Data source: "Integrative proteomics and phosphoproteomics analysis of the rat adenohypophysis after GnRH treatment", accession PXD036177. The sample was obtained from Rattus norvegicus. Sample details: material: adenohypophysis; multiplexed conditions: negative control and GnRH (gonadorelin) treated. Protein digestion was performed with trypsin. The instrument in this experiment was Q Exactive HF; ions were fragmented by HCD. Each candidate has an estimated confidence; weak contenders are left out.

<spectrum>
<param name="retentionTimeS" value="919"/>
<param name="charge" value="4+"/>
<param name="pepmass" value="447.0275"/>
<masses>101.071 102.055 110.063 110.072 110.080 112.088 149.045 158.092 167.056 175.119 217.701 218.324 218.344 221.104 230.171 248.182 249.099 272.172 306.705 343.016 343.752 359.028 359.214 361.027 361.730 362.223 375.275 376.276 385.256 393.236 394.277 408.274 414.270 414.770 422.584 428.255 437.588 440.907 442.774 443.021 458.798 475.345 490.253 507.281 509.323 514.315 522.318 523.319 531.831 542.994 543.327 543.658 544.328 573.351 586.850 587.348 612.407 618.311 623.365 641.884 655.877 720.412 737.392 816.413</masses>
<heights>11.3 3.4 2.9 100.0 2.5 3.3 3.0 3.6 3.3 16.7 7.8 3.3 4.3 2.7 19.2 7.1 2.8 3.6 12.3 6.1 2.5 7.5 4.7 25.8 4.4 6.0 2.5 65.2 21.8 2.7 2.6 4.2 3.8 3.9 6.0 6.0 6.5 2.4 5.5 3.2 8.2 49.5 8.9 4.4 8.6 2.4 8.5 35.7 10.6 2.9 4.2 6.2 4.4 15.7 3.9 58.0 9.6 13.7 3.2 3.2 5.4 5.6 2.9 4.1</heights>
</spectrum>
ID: [TMT6plex]-K[TMT6plex]VETEQHVK[TMT6plex]
Reliability: secure, 99%
Share of listed intensity explained: 59%; Bond coverage: 7 of 8; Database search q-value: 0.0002; Observed mass: 1784.081 Da; Residues whose order the peaks leave open: K1-V2
Labelled peaks: 110.07: Imm-H; 376.28: y1; 587.35: b6 2+; 475.35: y2; 523.32: b5 2+; 230.17: cleaved tag; 306.71: y3 2+; 101.07: Imm-Q; 612.41: y3; 458.80: b4 2+; 437.59: b7 3+; 362.22: y4-NH3 2+; 442.77: precursor-NH3 4+; 655.88: b7 2+; 408.27: b3 2+; 102.06: Imm-E; 443.02: precursor-NH3 4+ isotope; 343.75: b2 2+; 514.32: b5-H2O 2+